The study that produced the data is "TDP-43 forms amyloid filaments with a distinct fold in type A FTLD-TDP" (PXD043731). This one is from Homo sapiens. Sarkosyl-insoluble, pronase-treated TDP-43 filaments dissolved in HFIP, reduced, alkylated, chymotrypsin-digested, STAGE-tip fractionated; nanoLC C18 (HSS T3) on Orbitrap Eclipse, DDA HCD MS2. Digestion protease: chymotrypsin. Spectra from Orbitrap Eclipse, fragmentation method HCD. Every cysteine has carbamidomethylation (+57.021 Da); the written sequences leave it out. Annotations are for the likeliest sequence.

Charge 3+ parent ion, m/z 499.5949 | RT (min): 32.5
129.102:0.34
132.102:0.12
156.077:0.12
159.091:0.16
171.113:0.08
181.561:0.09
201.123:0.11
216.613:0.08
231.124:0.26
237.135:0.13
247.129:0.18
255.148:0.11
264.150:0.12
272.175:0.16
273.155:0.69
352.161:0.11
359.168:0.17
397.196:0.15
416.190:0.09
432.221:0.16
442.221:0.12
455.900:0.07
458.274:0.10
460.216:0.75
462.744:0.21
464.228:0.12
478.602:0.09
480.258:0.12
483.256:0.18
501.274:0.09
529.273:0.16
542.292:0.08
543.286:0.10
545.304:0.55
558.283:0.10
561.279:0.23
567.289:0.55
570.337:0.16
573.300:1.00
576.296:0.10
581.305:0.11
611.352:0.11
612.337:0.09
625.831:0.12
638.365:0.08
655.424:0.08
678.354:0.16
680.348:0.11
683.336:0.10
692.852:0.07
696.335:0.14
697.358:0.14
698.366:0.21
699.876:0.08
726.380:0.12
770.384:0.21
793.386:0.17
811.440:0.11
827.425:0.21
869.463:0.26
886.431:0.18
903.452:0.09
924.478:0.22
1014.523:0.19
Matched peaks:
y1 +L 132.102
y2 +D 247.129
y4 +HV 483.256
y5 +K 611.352
y6 +D 726.380
y7 +T 827.425
y8 +P 924.478
y8²⁺ 462.744
b3 +SDR 359.168
b4 +T 460.216
b5 +I 573.300
b8 +PTD 886.431
b9 +K 1014.523
b10²⁺ +H 576.296
b11²⁺ +V 625.831
b12²⁺ +D 683.336
b10-H2O²⁺ 567.289
a4 432.221
a5 545.304
internal-HVD 352.161
internal-DKHV 480.258
internal-PTDKHV 678.354
Best candidate: SDRTIPTDKHVDL [99%]
Mods: none
Calculated mass: 1495.7631 Da
Mass error: -0.1 ppm
Bonds covered: 10 of 12
Species: Homo sapiens
Stretches of unproven order: S1-R3